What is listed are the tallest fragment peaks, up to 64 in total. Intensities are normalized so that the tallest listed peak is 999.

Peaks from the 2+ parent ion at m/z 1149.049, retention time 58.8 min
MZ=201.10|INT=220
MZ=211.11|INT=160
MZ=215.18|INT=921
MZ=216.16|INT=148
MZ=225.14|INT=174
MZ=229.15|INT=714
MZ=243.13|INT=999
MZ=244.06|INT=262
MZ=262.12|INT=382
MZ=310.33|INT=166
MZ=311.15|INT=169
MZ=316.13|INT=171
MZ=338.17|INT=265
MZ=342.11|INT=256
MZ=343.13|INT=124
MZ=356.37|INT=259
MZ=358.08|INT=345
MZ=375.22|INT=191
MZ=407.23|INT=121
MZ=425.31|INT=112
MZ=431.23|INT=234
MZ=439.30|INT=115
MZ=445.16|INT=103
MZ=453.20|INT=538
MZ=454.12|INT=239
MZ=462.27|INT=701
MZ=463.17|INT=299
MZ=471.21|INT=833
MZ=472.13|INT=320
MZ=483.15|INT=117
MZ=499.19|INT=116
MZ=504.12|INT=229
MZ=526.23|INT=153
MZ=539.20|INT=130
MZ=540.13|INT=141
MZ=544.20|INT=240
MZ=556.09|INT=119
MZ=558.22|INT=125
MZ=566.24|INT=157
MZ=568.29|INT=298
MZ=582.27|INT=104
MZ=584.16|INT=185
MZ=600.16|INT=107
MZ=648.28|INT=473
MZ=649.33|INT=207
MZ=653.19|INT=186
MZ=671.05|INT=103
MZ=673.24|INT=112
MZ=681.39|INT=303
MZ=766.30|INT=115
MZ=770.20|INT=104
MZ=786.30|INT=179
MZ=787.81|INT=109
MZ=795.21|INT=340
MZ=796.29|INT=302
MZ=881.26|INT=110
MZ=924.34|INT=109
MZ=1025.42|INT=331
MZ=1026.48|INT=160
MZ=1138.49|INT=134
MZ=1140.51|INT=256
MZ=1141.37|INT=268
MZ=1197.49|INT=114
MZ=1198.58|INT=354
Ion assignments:
ion	m/z
y2 +DK	262.12
y3 +L	375.22
y4 +S	462.27
y5 +W	648.28
y6 +F	795.21
y7 +E	924.34
y8 +T	1025.42
y10 +GD	1197.49
b2 +EI	243.13
b4 +ID	471.21
b7 +LSD	786.30
b2-H2O	225.14
b3-H2O	338.17
b4-H2O	453.20
b5-H2O	566.24
a2	215.18
y4 M+1	463.17
b4 M+1	472.13
y5 M+1	649.33
y8 M+1	1026.48
Putative peptide: EIIDLSDINSGDTEFWSLDK (secure, 99%)
Formula: C101H153N23O38
From protein: Cell division protein DivIB (divIB, P16655)
Location: 71-90
Protein's organism: Bacillus subtilis
Observed mass: 2296.083 Da

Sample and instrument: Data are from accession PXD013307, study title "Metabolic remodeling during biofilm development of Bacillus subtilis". Sample organism: Bacillus subtilis subsp. subtilis NCIB 3610 = ATCC 6051 = DSM 10. The sample: strain: NCIB 3610; material: pellicle biofilm cells; time: 28 h. Digestion enzyme: trypsin. Fragmentation technique: HCD. Fragment masses are of low resolution, good to about 0.5 m/z.